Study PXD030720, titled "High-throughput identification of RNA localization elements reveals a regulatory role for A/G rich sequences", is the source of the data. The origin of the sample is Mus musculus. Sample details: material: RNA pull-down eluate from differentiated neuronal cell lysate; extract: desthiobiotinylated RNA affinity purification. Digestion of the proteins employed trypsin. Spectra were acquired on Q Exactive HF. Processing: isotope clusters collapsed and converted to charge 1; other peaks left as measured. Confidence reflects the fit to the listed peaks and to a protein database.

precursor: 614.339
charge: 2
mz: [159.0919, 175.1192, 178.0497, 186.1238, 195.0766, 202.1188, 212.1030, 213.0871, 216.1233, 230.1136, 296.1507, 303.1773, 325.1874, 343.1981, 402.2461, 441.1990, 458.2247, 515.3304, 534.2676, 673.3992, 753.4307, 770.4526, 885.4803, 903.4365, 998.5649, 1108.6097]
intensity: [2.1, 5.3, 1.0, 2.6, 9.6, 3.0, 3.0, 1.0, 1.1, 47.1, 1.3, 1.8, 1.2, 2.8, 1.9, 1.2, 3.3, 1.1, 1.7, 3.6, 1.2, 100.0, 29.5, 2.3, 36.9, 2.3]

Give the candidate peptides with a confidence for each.
TQIDPSALVQR
Reliability: 99%
Next best: none close

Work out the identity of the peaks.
{"y1": 175.12, "y2": 303.18, "y3": 402.25, "y4": 515.33, "y6": 673.40, "y7": 770.45, "y8": 885.48, "y9": 998.56, "b2": 230.11, "b3": 343.20, "b4": 458.22, "y7-NH3": 753.43, "y10-H2O": 1108.61, "b2-H2O": 212.10, "b2-NH3": 213.09, "b3-H2O": 325.19, "b4-NH3": 441.20, "a2": 202.12}

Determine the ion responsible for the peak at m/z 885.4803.
m/z 885.4803 = y8; the last 8 residues (DPSALVQR), charge 1+.

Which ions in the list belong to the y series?
y1, y2, y3, y4, y6, y7, y8 and y9.

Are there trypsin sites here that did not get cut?
Zero.

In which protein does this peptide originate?
Ribosome biogenesis protein SLX9 homolog (Slx9, P58468), residues 59 to 69.